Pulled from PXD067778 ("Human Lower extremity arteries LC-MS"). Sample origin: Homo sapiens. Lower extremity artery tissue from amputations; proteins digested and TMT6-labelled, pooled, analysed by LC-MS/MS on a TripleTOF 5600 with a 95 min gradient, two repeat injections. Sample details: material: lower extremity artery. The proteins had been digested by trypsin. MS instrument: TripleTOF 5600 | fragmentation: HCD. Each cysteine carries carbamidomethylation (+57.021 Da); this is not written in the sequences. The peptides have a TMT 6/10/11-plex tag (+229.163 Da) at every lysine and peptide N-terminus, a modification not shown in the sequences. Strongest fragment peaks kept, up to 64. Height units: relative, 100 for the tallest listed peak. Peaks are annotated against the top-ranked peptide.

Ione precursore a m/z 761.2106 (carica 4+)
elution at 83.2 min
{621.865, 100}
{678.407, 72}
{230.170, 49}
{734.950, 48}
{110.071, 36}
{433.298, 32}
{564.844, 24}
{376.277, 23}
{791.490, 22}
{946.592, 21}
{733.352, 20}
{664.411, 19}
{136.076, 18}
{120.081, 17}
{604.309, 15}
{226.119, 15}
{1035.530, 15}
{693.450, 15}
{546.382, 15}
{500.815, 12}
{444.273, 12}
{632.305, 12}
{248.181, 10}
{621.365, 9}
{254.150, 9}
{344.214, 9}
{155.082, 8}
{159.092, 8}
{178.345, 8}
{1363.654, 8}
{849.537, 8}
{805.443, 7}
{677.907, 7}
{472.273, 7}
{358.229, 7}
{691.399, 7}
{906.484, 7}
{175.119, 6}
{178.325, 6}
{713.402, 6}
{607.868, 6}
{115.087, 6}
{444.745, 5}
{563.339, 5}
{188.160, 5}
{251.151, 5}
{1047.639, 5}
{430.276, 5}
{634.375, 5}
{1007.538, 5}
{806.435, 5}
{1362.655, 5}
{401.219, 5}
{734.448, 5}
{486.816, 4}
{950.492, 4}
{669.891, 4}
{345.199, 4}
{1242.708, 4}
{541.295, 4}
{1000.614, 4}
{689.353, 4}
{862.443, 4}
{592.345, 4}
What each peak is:
376.28 y1
433.30 y2
546.38 y3
693.45 y4
849.54 y6
946.59 y7
1047.64 y8
345.20 b1
444.27 b4 2+
1000.61 b5
500.82 b5 2+
564.84 b6 2+
621.87 b7 2+
678.41 b8 2+
734.95 b9 2+
791.49 b10 2+
669.89 b8-NH3 2+
155.08 internal-PG
251.15 internal-HL
254.15 internal-PGV
401.22 internal-PGVF
110.07 imm H
120.08 imm F
136.08 imm Y
230.17 whole tag
First choice: DKNALQNIILYHLTPGVFIGK
Confidence in the match: 99%
Formula: C134[13C]12H236N31[15N]3O35
Theoretical neutral mass: 3040.8046 Da
Explained intensity: 66%
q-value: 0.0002
Protein: Periostin (POSTN, Q15063)
Location: 555-575
Stretches of unproven order: K2-A4, Y11-L13, G16-V17